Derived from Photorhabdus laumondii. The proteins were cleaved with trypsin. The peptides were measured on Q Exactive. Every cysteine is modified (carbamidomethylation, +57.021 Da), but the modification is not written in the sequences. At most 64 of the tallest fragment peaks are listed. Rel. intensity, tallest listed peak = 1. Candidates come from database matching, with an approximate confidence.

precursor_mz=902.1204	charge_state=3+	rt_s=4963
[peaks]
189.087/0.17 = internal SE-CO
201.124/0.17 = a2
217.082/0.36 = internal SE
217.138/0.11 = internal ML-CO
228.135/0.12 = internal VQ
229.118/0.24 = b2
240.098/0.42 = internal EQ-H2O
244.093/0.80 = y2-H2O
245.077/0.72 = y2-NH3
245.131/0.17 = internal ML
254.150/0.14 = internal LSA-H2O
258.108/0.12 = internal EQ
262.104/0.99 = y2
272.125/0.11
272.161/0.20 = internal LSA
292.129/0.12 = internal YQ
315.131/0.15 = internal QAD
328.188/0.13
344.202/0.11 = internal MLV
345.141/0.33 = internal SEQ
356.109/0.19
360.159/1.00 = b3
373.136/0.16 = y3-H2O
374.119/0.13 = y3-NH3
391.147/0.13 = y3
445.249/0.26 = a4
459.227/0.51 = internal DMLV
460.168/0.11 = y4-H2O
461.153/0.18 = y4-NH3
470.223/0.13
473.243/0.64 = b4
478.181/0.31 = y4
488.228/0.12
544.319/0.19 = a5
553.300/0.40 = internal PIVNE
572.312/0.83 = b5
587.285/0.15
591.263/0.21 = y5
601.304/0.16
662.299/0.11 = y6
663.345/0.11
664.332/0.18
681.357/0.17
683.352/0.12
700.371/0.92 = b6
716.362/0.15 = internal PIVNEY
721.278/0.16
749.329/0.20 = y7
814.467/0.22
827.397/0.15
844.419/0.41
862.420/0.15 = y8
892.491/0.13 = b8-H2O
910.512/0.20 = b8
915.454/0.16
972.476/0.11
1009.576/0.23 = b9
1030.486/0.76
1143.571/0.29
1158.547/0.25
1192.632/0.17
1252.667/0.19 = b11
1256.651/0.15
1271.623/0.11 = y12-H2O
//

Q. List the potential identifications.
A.
1. LDMLVQPIVNEYQADLLSALSEQD | almost certain

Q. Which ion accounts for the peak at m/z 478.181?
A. The peak at m/z 478.181 is assigned to y4, which represents the last 4 residues (SEQD), charge 1+.

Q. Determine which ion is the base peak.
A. At m/z 360.159 the ion is b3, which denotes the first 3 residues (LDM), charge 1+.

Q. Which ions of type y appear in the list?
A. y2, y3, y4, y5, y6, y7 and y8.

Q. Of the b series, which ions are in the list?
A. b2, b3, b4, b5, b6, b8, b9 and b11.